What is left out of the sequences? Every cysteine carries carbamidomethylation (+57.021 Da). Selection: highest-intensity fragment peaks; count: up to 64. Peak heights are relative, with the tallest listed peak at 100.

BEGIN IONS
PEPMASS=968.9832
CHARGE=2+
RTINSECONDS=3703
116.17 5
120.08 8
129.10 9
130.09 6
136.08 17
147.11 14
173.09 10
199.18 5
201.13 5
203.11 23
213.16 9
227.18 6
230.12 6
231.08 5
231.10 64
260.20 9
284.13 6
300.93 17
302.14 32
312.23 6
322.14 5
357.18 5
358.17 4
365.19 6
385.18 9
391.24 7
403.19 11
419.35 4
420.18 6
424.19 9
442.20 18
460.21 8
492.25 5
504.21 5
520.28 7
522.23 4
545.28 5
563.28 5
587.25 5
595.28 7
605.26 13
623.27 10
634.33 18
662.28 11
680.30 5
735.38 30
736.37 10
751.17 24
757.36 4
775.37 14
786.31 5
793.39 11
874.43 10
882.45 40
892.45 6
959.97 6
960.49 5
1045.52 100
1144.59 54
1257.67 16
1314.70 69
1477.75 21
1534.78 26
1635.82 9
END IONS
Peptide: TEATGYGLVYFTNEMLK [0.99]
Modifications: none | Precursor mass error: +11.9 ppm | From protein: Glutamate dehydrogenase (gdhA, A0AAW9K6Q1) | Species: Carnobacterium maltaromaticum | Measured neutral mass: 1935.952 Da
Assignments: {"1045.52": "y8+", "1314.70": "y11+", "231.10": "b2+", "1144.59": "y9+", "882.45": "y7+", "302.14": "b3+", "735.38": "y6+", "1534.78": "y13+", "203.11": "a2+", "1477.75": "y12+", "634.33": "y5+", "442.20": "b5-H2O+", "136.08": "Y immonium", "1257.67": "y10+", "147.11": "y1+", "775.37": "b8-H2O+", "605.26": "b6-H2O+", "662.28": "b7-H2O+", "403.19": "b4+", "793.39": "b8+", "623.27": "b6+", "173.09": "internal AT", "260.20": "y2+", "1635.82": "y14+", "129.10": "y1-H2O+", "385.18": "b4-H2O+", "213.16": "internal LV", "120.08": "F immonium", "460.21": "b5+", "391.24": "y3+", "520.28": "y4+", "595.28": "a6+", "959.97": "precursor-H2O++", "892.45": "b9+", "230.12": "internal ATG", "284.13": "b3-H2O+", "130.09": "y1-NH3+", "322.14": "internal TGY", "680.30": "b7+"}

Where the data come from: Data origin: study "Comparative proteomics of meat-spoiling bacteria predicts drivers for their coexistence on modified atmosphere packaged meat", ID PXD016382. The sample: material: bacterial cells; medium: meat simulation medium; time: exponential growth phase. Digestion of the proteins employed trypsin. Which instrument and fragmentation? Q Exactive HF-X and HCD.